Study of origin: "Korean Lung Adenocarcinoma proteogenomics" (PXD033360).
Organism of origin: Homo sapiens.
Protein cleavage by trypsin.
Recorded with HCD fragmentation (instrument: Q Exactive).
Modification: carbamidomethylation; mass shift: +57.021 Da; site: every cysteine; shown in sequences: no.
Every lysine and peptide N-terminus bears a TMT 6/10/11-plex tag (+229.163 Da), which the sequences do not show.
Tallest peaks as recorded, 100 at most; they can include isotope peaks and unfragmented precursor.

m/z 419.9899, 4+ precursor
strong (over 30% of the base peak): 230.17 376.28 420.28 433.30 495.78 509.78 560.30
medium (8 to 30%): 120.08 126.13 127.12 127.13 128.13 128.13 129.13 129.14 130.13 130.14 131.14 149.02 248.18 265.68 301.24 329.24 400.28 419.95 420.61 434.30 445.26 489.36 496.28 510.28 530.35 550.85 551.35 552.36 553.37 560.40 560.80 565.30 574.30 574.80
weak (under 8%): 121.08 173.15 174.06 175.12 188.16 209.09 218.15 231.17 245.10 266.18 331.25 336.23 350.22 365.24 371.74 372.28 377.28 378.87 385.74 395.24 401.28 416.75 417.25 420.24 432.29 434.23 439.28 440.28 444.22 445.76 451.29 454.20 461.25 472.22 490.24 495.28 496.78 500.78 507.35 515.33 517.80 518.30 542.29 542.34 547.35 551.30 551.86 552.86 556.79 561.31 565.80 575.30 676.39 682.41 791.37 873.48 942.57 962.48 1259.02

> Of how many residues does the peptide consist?
Length: 11 residues.

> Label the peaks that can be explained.
376.28 -> y1, 433.30 -> y2, 530.35 -> y3, 265.68 -> y3(2+), 329.24 -> b1, 400.28 -> b2, 547.35 -> b3, 676.39 -> b4, 416.75 -> b5(2+), 445.26 -> b6(2+), 509.78 -> b7(2+), 574.30 -> b8(2+), 556.79 -> y8-H2O(2+), 500.78 -> b7-H2O(2+), 565.30 -> b8-H2O(2+), 301.24 -> a1, 372.28 -> a2, 472.22 -> int(ERGE), 490.24 -> int(FERG), 120.08 -> imm F, 230.17 -> tag ion, 126.13 -> reporter ion, 127.12 -> reporter ion, 127.13 -> reporter ion, 128.13 -> reporter ion, 128.13 -> reporter ion, 129.13 -> reporter ion, 129.14 -> reporter ion, 130.13 -> reporter ion, 130.14 -> reporter ion, 131.14 -> reporter ion, 121.08 -> imm F isotope, 231.17 -> tag ion isotope, 266.18 -> y3(2+) isotope, 377.28 -> y1 isotope, 401.28 -> b2 isotope, 417.25 -> b5(2+) isotope, 434.30 -> y2 isotope, 445.76 -> b6(2+) isotope, 510.28 -> b7(2+) isotope, 565.80 -> b8-H2O(2+) isotope, 574.80 -> b8(2+) isotope, 575.30 -> b8(2+) 2nd isotope

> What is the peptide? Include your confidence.
VAFERGEEPGK 0.99

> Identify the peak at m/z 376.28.
The annotation at m/z 376.28 is y1, which stands for the last residue (K), charge 1+.

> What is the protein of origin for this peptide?
ATP-dependent RNA helicase A (DHX9, Q08211), residues 457 to 467.

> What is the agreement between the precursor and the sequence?
Theory gives m/z 419.9898; the error is then +0.3 ppm.

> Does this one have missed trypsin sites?
Missed after R5; count 1.